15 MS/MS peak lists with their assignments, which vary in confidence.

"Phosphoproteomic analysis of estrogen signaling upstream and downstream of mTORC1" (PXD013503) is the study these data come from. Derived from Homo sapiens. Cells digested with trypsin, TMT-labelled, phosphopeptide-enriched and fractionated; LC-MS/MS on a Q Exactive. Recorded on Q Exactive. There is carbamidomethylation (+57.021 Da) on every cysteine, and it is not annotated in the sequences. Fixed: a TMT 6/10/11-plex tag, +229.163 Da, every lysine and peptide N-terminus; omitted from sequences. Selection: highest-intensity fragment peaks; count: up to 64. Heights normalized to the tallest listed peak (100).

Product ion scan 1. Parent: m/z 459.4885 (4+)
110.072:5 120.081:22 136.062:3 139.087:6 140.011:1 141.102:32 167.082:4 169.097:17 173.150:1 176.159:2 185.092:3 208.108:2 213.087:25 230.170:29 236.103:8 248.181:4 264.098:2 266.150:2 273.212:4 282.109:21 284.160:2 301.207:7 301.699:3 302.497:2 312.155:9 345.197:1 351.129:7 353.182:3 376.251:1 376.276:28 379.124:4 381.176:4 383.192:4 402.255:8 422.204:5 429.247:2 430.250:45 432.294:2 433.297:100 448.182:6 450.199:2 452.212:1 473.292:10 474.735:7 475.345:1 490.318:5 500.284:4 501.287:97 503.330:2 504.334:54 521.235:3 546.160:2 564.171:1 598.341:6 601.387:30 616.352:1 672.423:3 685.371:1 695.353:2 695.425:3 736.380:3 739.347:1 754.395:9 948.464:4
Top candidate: AEAPSS[+79.9663]PDVAPAGK
ID confidence: very likely
Could also be: none in contention
Protein match: PHD and RING finger domain-containing protein 1 (PHRF1, Q9P1Y6)
Peak assignments:
141.102  int. AP-CO
167.082  int. PS-H2O
169.097  int. AP
185.092  int. PS
213.087  int. PD
230.170  whole tag
273.212  a1
301.207  b1
312.155  int. PDV
376.276  y1
383.192  int. PDVA
402.255  a2
430.250  b2
433.297  y2
473.292  a3
501.287  b3
504.334  y3
564.171  int. PSS[+79.9663]PD
598.341  b4
601.387  y4
672.423  y5
685.371  b5
754.395  b6-H3PO4

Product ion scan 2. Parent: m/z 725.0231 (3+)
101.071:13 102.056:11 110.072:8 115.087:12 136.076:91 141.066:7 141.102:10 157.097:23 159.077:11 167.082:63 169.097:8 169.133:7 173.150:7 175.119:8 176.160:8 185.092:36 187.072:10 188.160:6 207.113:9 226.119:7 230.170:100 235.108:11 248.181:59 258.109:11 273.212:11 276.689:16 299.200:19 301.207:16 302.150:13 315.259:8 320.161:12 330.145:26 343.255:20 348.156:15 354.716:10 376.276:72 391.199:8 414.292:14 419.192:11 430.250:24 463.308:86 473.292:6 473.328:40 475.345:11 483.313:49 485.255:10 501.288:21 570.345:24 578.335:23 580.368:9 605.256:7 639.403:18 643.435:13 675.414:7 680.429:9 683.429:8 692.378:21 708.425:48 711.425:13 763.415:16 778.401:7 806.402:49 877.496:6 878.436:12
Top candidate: LAS[+79.9663]PQPSYAADANDSK
ID confidence: near certain
Could also be: none in contention
Protein match: Transcription factor Gibbin (AHDC1, Q5TGY3)
Peak assignments:
101.071  imm Q
136.076  imm Y
230.170  whole tag
258.109  int. AAD
315.259  a1
330.145  int. PSY-H2O
343.255  b1
348.156  int. PSY
376.276  y1
414.292  b2
419.192  int. PSYA
463.308  y2
483.313  b3-H3PO4
578.335  y3
580.368  b4-H3PO4
605.256  int. PSYAAD
692.378  y4
708.425  b5-H3PO4
763.415  y5
778.401  a5
806.402  b5
878.436  y6

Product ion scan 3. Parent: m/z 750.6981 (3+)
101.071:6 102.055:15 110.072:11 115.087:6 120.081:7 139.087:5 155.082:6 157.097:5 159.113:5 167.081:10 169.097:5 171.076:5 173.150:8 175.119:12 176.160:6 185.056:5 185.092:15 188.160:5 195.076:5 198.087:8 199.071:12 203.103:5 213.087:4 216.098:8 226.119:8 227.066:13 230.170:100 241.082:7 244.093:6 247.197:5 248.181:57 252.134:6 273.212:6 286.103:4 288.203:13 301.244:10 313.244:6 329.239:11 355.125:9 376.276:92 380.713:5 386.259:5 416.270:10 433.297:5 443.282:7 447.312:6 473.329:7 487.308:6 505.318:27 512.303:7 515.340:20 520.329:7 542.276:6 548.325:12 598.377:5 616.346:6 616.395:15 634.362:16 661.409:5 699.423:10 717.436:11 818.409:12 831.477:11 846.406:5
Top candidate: VSVTTNTTDSVS[+79.9663]DEEK
ID confidence: likely
Could also be: VSVTTNTTDS[+79.9663]VSDEEK (long shot); VSVTTNT[+79.9663]TDSVSDEEK (long shot); VSVTTNTT[+79.9663]DSVSDEEK (long shot)
Protein match: Dual E2 ubiquitin-conjugating enzyme/E3 ubiquitin-protein ligase BIRC6 (BIRC6, Q9NR09)
Peak assignments (best match):
102.055  imm E
230.170  whole tag
301.244  a1
329.239  b1
376.276  y1
416.270  b2
487.308  y2-H2O
505.318  y2
515.340  b3
598.377  b4-H2O
616.346  y3-H2O
634.362  y3
699.423  b5-H2O
717.436  b5
818.409  y5-H3PO4
831.477  b6

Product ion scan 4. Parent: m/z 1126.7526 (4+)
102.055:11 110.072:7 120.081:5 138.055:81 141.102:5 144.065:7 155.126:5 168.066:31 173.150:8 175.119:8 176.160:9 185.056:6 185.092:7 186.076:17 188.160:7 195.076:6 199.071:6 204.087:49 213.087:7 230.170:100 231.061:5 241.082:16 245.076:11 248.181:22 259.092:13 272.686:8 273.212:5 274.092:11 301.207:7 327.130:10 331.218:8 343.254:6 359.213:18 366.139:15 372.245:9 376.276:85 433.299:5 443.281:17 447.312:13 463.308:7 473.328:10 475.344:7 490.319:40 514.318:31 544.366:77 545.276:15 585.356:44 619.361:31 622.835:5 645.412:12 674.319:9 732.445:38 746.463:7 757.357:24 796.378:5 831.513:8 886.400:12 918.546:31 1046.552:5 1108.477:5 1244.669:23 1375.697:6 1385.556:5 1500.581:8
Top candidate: unassigned

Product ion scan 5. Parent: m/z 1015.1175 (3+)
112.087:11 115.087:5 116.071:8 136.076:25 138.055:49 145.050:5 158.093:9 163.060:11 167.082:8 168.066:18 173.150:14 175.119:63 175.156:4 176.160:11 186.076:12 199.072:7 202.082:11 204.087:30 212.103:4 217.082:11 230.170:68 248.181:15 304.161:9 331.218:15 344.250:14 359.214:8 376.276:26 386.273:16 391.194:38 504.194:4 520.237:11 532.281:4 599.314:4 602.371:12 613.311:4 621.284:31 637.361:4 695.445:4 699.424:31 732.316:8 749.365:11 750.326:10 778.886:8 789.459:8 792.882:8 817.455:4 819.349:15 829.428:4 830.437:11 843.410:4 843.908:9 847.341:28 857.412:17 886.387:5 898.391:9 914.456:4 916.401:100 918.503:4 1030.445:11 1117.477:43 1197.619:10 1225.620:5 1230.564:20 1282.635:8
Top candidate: unidentified

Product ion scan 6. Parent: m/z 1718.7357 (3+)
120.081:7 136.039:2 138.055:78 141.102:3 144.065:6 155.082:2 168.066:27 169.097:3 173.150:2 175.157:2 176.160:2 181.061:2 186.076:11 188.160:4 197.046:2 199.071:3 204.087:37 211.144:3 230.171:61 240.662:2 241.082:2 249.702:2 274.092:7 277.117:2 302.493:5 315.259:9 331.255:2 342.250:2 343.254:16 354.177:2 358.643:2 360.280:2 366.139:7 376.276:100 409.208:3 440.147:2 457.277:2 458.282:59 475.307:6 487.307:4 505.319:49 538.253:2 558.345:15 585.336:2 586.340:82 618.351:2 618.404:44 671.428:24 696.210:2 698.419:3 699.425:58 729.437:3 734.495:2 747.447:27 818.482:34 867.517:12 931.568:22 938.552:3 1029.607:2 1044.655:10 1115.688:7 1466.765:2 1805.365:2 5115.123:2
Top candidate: no reliable match

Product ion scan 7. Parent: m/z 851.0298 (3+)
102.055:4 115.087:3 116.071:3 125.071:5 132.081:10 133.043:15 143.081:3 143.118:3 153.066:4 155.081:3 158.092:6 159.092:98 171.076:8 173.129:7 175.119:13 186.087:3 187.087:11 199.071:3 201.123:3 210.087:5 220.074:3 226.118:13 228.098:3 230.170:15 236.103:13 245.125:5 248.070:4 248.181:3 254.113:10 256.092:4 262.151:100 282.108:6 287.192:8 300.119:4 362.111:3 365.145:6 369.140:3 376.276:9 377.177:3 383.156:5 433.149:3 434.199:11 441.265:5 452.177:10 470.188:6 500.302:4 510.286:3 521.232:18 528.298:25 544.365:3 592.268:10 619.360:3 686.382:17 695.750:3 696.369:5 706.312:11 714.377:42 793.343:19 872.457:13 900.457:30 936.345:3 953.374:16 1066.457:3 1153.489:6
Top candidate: GPGSWWTS[+79.9663]TESLCSNASGDSR
ID confidence: toss-up
Could also be: GPGSWWTST[+79.9663]ESLCSNASGDSR (long shot); GPGSWWT[+79.9663]STESLCSNASGDSR (long shot)
Protein match: KN motif and ankyrin repeat domain-containing protein 2 (KANK2, Q63ZY3)
Peak assignments (best match):
102.055  imm E
133.043  imm C(cam)
155.081  int. PG
158.092  y1-NH3
159.092  imm W
173.129  int. SL-CO
175.119  y1
186.087  int. NA
201.123  int. SL
220.074  int. CS-CO
230.170  whole tag
245.125  y2-NH3
248.070  int. CS
262.151  y2
287.192  b1
362.111  int. CSN
377.177  y3
433.149  int. CSNA
434.199  y4
441.265  b3
500.302  a4
510.286  b4-H2O
521.232  y5
528.298  b4
592.268  y6
686.382  a5
696.369  b5-H2O
706.312  y7
714.377  b5
793.343  y8
872.457  a6
900.457  b6
936.345  y9-NH3
953.374  y9
1066.457  y10
1153.489  y11

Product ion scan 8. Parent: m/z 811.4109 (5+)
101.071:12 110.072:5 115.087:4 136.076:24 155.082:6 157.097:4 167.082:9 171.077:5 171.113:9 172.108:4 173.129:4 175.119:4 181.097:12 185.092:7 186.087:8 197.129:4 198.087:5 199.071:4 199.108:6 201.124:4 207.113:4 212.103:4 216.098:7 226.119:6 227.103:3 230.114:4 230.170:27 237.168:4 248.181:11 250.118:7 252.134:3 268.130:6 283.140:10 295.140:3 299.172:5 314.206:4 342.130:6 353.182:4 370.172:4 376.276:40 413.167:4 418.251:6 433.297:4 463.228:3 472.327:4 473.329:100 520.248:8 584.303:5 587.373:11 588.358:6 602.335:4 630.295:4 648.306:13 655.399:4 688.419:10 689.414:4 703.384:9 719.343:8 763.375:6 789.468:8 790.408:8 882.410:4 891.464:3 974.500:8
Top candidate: no reliable match

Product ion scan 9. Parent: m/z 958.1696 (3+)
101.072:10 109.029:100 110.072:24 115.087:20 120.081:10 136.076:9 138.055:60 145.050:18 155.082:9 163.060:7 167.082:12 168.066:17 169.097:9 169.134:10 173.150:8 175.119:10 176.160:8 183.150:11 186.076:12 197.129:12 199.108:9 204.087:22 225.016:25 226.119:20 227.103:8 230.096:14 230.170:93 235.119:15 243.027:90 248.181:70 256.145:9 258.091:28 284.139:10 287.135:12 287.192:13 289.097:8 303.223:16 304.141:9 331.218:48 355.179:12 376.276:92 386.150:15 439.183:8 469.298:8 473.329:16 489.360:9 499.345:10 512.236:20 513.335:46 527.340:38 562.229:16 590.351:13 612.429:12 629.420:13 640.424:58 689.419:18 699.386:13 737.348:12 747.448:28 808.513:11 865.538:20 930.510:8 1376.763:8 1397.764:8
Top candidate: no confident match

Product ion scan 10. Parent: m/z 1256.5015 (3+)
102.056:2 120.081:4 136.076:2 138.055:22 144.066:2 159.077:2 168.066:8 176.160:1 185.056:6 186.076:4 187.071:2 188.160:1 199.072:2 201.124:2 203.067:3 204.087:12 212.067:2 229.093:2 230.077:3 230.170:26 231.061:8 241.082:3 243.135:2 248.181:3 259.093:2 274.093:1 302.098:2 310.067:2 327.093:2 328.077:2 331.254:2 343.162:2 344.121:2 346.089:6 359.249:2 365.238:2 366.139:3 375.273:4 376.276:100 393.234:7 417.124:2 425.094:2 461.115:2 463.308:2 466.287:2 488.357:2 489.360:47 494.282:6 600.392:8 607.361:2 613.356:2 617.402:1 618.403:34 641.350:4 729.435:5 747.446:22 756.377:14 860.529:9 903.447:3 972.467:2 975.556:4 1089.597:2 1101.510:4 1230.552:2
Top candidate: YTFDFS[+79.9663]EEEDDDADDDDDDNNDLEELK selected as M+1
ID confidence: near certain
Could also be: none in contention
Protein match: DNA topoisomerase 2-beta (TOP2B, Q02880)
Peak assignments:
102.056  imm E
120.081  imm F
136.076  imm Y
159.077  int. DA-CO
187.071  int. DA
203.067  int. DD-CO
229.093  int. NN
230.077  int. DN
230.170  whole tag
231.061  int. DD
241.082  int. EE-H2O
243.135  int. LE
259.093  int. EE
302.098  int. DDA
343.162  int. NDL
344.121  int. DNN
346.089  int. DDD
359.249  y1-NH3
365.238  a1
376.276  y1
393.234  b1
417.124  int. DDDA
461.115  int. DDDD
466.287  a2
489.360  y2
494.282  b2
600.392  y3-H2O
613.356  a3
618.403  y3
641.350  b3
729.435  y4-H2O
747.446  y4
756.377  b4
860.529  y5
903.447  b5
972.467  b6-H3PO4
975.556  y6
1089.597  y7
1101.510  b7-H3PO4
1230.552  b8-H3PO4

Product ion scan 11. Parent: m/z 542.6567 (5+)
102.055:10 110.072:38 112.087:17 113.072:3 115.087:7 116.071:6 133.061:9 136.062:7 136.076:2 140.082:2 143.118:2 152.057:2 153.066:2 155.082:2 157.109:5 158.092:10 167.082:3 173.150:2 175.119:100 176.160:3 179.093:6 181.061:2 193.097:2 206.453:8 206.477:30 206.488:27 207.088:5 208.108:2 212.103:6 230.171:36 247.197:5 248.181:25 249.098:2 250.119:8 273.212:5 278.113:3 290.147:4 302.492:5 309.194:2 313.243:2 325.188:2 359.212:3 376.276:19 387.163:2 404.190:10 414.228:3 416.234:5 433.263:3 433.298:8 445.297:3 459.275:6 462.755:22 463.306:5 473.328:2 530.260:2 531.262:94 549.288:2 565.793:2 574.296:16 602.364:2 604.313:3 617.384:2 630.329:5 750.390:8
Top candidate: EGDVLRRS[+79.9663]EEHS[+79.9663]PPRGINDR selected as M+1
ID confidence: near certain
Could also be: none in contention
Protein match: RNA-binding protein 12B (RBM12B, Q8IXT5)
Peak assignments:
102.055  imm E
110.072  imm H
112.087  imm R-NH3
157.109  y1-H2O
158.092  y1-NH3
175.119  y1
230.171  whole tag
290.147  y2
359.212  b1
387.163  y3-NH3
404.190  y3
414.228  y7++
416.234  b2
462.755  y8++
531.262  b3
565.793  y10-H3PO4++
574.296  y5
630.329  b4

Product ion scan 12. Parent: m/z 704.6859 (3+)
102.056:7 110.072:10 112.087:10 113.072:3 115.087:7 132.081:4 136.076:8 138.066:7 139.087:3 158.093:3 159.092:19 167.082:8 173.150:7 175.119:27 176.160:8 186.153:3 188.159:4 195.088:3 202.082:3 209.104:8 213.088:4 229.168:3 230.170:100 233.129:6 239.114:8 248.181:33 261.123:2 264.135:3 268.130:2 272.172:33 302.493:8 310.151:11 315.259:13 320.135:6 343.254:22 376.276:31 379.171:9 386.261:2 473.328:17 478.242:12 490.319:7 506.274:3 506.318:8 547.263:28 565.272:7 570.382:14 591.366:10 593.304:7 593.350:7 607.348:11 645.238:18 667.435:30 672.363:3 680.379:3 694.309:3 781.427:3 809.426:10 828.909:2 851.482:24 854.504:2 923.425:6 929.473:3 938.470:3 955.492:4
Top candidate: LYSSEES[+79.9663]RPYTNK
ID confidence: very likely
Could also be: none in contention
Protein match: Cyclin-dependent kinase 13 (CDK13, Q14004)
Peak assignments:
102.056  imm E
112.087  imm R-NH3
136.076  imm Y
230.170  whole tag
315.259  a1
343.254  b1
376.276  y1
490.319  y2
506.318  b2
591.366  y3
593.350  b3
680.379  b4
781.427  a5
809.426  b5
851.482  y5
938.470  b6

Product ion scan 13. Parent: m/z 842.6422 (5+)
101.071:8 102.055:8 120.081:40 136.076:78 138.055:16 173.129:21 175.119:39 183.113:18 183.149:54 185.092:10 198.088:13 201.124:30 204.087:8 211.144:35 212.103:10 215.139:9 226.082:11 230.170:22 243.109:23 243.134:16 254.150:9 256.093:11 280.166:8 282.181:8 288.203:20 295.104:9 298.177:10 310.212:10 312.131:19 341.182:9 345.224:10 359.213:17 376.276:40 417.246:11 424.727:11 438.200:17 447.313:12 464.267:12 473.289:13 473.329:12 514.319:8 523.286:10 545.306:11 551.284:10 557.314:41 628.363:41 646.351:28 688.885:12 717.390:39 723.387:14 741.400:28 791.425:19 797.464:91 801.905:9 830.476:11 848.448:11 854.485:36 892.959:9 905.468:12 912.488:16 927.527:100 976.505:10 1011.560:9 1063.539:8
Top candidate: no peptide assigned

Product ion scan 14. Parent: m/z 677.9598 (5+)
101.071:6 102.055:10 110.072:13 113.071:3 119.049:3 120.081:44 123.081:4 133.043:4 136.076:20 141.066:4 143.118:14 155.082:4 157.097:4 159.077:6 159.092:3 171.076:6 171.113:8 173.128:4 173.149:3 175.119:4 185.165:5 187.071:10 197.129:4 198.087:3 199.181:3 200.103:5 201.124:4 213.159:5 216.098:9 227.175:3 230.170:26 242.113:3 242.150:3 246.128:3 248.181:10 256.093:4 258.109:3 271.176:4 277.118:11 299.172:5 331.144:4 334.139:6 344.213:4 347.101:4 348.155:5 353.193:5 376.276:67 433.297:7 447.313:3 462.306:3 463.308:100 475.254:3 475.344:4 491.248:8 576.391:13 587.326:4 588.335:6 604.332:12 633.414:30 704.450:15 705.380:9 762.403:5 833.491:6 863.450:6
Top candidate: no peptide assigned

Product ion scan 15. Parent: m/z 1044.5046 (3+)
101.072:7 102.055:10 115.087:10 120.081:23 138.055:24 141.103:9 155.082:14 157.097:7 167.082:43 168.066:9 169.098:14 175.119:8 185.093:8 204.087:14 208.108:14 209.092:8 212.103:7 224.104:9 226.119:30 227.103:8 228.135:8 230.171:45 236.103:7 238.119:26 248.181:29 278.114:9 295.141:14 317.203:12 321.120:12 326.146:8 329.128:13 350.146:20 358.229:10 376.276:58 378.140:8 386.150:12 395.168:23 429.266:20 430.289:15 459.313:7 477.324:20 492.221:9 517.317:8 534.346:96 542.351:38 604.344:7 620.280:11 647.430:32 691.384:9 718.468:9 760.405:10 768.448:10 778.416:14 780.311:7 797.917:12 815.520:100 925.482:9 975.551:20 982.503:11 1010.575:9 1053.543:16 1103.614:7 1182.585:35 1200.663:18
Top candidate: unidentified